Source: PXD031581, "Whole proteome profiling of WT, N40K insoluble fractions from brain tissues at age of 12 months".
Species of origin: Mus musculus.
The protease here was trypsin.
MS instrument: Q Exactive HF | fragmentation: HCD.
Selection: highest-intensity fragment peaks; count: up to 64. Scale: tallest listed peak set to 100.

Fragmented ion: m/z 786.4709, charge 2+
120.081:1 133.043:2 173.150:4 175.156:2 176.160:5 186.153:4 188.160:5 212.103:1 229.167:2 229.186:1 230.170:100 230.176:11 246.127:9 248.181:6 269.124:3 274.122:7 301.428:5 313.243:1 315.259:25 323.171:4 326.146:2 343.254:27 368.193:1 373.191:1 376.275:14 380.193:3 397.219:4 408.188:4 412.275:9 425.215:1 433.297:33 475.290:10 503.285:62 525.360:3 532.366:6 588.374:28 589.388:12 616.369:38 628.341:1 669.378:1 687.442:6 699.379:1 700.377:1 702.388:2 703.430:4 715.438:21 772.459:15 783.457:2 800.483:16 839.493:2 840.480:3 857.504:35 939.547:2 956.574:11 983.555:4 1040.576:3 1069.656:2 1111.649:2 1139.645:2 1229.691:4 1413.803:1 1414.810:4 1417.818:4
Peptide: (+229.16)-IC(+57.02)IVGPNGVGK(+229.16) (99%)
Monoisotopic mass: 1570.9271 Da | Mass error: +0.1 ppm | Share of listed intensity explained: 85% | Organism: Mus musculus | Neutral mass: 1570.927 Da
Labelled peaks:
120.081 1 none
133.043 2 imm(C(cam))
173.150 4 none
175.156 2 none
176.160 5 none
186.153 4 none
188.160 5 none
212.103 1 int. PN
229.167 2 none
229.186 1 none
230.170 100 cleaved tag
230.176 11 none
246.127 9 int. C(+57.02)I-CO
248.181 6 none
269.124 3 int. GPN
274.122 7 int. C(+57.02)I
301.428 5 none
313.243 1 none
315.259 25 a1
323.171 4 none
326.146 2 int. GPNG
343.254 27 b1
368.193 1 int. VGPN
373.191 1 int. C(+57.02)IV
376.275 14 y1
380.193 3 none
397.219 4 none
408.188 4 none
412.275 9 none
425.215 1 int. PNGVG
433.297 33 y2
475.290 10 a2
503.285 62 b2
525.360 3 none
532.366 6 y3
588.374 28 a3
589.388 12 y4
616.369 38 b3
628.341 1 none
669.378 1 none
687.442 6 a4
699.379 1 none
700.377 1 none
702.388 2 none
703.430 4 y5
715.438 21 b4
772.459 15 b5
783.457 2 y6-NH3
800.483 16 y6
839.493 2 none
840.480 3 y7-NH3
857.504 35 y7
939.547 2 y8-NH3
956.574 11 y8
983.555 4 b7
1040.576 3 b8
1069.656 2 y9
1111.649 2 a9
1139.645 2 b9
1229.691 4 y10
1413.803 1 none
1414.810 4 none
1417.818 4 none